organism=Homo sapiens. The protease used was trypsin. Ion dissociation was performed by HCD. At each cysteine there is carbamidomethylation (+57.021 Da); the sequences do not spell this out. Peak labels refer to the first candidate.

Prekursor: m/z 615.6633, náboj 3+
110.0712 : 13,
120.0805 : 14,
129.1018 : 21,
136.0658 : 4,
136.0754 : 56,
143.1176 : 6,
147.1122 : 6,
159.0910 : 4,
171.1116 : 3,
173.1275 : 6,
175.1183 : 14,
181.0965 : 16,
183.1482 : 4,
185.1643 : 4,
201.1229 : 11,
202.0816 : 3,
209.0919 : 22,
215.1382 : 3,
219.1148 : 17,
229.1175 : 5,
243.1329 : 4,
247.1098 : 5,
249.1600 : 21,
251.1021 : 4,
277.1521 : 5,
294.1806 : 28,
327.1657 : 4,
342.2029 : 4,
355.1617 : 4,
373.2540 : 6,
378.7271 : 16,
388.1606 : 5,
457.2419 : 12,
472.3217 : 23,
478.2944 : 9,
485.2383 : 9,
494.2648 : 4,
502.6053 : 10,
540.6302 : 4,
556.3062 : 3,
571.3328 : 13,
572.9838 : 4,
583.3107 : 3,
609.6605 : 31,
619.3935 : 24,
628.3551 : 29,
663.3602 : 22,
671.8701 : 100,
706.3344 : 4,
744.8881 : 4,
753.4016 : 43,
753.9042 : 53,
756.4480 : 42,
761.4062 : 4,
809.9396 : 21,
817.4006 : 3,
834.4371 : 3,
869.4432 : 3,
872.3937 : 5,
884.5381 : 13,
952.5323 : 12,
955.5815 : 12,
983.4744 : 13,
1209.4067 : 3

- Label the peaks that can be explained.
  175.12: y1 +R, 373.25: y3 +VV, 472.32: y4 +V, 619.39: y5 +F, 756.45: y6 +H, 378.73: y6(2+), 884.54: y7 +K, 955.58: y8 +A, 478.29: y8(2+), 571.33: y9(2+) +W, 628.36: y10(2+) +N, 671.87: y11(2+) +S, 753.40: y12(2+) +Y, 502.61: y12(3+), 809.94: y13(2+) +L, 663.36: y11-NH3(2+), 744.89: y12-NH3(2+), 209.09: b2-H2O, 485.24: b4-H2O, 872.39: b7-H2O, 609.66: parent-H2O(3+), 202.08: int SN, 249.16: int LY-CO, 251.10: int YS, 277.15: int LY, 388.16: int SNW, 110.07: imm. H, 120.08: imm. F, 136.08: imm. Y, 159.09: imm. W, 753.90: y12(2+) 13C

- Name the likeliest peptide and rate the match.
    EPLYSNWAKHFVVVR (0.99)